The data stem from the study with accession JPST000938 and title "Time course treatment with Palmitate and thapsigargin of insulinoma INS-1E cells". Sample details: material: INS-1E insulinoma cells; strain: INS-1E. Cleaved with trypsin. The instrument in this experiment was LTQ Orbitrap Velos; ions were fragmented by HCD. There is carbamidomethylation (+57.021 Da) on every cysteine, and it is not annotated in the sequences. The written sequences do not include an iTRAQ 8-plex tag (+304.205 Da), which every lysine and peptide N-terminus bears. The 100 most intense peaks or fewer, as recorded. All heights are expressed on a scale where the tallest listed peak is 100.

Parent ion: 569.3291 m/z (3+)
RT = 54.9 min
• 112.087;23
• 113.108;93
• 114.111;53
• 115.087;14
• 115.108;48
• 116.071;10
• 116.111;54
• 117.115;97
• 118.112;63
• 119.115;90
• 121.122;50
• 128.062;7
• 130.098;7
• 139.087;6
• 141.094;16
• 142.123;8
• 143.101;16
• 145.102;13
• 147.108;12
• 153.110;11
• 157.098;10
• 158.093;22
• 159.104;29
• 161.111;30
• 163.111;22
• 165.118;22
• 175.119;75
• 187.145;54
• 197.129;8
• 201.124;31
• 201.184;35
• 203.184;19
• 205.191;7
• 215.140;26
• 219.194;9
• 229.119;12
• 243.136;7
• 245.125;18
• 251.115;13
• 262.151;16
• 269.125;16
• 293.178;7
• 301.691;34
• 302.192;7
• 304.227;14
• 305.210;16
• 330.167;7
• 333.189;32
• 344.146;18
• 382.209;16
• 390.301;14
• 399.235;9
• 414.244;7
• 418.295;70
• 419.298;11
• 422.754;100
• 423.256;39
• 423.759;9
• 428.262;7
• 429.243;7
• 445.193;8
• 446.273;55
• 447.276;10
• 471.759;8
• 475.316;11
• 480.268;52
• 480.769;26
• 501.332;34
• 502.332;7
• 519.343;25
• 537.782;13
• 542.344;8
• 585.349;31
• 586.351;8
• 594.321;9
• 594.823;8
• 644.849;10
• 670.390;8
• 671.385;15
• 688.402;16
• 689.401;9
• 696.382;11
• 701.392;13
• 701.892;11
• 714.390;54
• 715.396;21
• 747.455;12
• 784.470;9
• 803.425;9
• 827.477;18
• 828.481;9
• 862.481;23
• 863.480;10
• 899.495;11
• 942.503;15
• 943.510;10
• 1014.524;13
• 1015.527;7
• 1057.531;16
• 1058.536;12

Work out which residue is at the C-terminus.
Arginine, i.e. R.

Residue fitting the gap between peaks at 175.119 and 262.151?
The step is 87.032; serine (S) has residue mass 87.032 and matches it.

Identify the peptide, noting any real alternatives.
LTLDDIERLASR
Match probability: 0.99
Competing matches: none

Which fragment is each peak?
  112.087 Imm-R-NH3
  113.108 tag reporter
  114.111 tag reporter
  115.108 tag reporter
  116.111 tag reporter
  117.115 tag reporter
  118.112 tag reporter
  119.115 tag reporter
  121.122 tag reporter
  158.093 y1-NH3
  175.119 y1
  187.145 internal-TL-CO
  197.129 internal-TL-H2O
  201.124 internal-LD-CO
  215.140 internal-TL
  229.119 internal-LD
  243.136 internal-IE
  245.125 y2-NH3
  262.151 y2
  293.178 y5-NH3++
  301.691 y5++
  302.192 y5++ iso1
  305.210 cleaved tag
  330.167 internal-TLD
  333.189 y3
  344.146 internal-LDD
  390.301 a1
  399.235 internal-IER
  414.244 y7-NH3++
  418.295 b1
  419.298 b1 iso1
  422.754 y7++
  423.256 y7++ iso1
  423.759 y7++ iso2
  428.262 y4-H2O
  429.243 y4-NH3
  445.193 internal-TLDD
  446.273 y4
  447.276 y4 iso1
  471.759 y8-NH3++
  480.268 y8++
  480.769 y8++ iso1
  501.332 b2-H2O
  502.332 b2-H2O iso1
  519.343 b2
  537.782 y9++
  585.349 y5-NH3
  586.351 y5-NH3 iso1
  594.321 y10++
  594.823 y10++ iso1
  644.849 y11++
  714.390 y6-NH3
  715.396 y6-NH3 iso1
  747.455 b4
  827.477 y7-NH3
  828.481 y7-NH3 iso1
  862.481 b5
  863.480 b5 iso1
  942.503 y8-NH3
  943.510 y8-NH3 iso1
  1057.531 y9-NH3
  1058.536 y9-NH3 iso1

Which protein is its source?
Ubiquitin-like protein 4A (Ubl4a, B2GV38, Rattus norvegicus), residues 130 to 141.

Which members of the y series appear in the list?
y1, y2, y3, y4, y5, y7, y8, y9, y10 and y11.